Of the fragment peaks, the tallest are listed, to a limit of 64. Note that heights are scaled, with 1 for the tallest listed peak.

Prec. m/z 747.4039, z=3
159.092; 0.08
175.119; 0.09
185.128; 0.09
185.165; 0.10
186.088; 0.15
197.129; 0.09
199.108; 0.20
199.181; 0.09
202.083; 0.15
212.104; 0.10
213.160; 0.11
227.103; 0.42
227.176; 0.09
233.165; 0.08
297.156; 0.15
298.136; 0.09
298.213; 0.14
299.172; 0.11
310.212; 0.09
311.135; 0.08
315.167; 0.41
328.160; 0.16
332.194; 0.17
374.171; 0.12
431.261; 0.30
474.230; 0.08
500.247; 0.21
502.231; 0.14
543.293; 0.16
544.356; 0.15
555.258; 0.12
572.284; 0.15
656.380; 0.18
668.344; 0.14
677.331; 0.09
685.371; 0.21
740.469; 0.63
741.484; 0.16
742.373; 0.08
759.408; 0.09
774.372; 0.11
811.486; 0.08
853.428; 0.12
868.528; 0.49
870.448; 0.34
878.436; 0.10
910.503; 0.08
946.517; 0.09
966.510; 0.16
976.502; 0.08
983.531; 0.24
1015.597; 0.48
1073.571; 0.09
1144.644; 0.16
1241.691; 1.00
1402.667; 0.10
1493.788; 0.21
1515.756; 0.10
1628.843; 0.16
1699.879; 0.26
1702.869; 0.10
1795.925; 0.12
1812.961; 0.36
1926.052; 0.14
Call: NSLILAILDEYRPNKPNVGN (confidence 0.90)
Modified residues: none; Chemical formula: C99H162N28O31; Error: -2.8 ppm; Measured neutral mass: 2239.190 Da; Order not fixed by the main ion series: N1-S2, D9-K15, P16-N20
Peaks accounted for:
- b3, 315.167
- y16, 1812.961
- y15, 1699.879
- y5, 500.247
- y14, 1628.843
- b2, 202.083
- b3-18, 297.156
- internal ILA, 298.213
- y17, 1926.052
- y16-17, 1795.925
- y12, 1402.667
- y13, 1515.756
- b3-17, 298.136
- b16-18^2+, 910.503

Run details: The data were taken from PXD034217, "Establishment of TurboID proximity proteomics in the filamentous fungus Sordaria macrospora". The sample was taken from Sordaria macrospora. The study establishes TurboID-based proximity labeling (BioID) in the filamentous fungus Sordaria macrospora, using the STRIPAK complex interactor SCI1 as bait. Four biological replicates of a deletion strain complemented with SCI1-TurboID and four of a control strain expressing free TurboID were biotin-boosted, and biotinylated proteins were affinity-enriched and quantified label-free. The proteins underwent trypsin digestion. Spectrometer: Q Exactive HF. Note that fragments of known charge are reported as if singly charged.